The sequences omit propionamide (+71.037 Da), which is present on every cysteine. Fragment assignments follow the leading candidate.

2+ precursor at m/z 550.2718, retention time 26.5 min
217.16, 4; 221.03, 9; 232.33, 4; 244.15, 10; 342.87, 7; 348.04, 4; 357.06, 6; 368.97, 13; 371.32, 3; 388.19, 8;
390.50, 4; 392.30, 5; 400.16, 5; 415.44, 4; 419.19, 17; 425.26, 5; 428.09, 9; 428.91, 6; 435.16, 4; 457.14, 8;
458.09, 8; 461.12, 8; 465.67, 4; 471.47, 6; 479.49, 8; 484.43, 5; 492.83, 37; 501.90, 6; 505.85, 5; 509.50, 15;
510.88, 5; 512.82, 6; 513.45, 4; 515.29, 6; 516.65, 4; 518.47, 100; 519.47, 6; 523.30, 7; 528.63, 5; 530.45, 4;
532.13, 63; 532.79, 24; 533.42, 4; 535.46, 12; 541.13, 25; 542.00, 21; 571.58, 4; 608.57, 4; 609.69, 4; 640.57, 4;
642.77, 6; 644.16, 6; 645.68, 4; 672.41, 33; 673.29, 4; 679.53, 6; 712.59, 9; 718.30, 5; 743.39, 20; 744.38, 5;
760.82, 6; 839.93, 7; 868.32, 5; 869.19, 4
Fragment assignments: 232.33 (y2+); 244.15 (b3+); 371.32 (y4-NH3+); 388.19 (y4+); 428.09 (b5+); 492.83 (y10++); 535.46 (y5+); 541.13 (precursor-H2O++); 672.41 (y6+); 673.29 (y6+ M+1); 712.59 (b7+); 743.39 (y7+); 744.38 (y7+ M+1); 868.32 (b9+)
Candidate sequences:
* DAGLAHM(+15.99)GVGR (confidence 99%)
Modifications: oxidation on M7
Bonds covered: 7 of 10
Protein: Cell division protein FtsZ (ftsZ, A0A2A5T9U2)
Position in protein: 220-230
Taxon: Eubacterium maltosivorans
Precursor neutral mass: 1098.529 Da

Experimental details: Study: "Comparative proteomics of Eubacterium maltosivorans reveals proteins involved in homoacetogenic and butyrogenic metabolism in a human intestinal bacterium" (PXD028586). Species sampled: Eubacterium maltosivorans. Eubacterium maltosivorans, a human intestinal acetogen, was grown on lactate plus acetate, on H2/CO2, or on glucose to find proteins involved in lactate use and in the Wood-Ljungdahl pathway. Cell proteomes from each growth condition (three biological replicates each) were compared. Experimental condition: material: cells; time: late exponential phase. Enzyme: trypsin. Mass spectrometer: LTQ Orbitrap. Fragmentation method: CID. Fragments were measured at unit resolution, so match them within 0.5 m/z.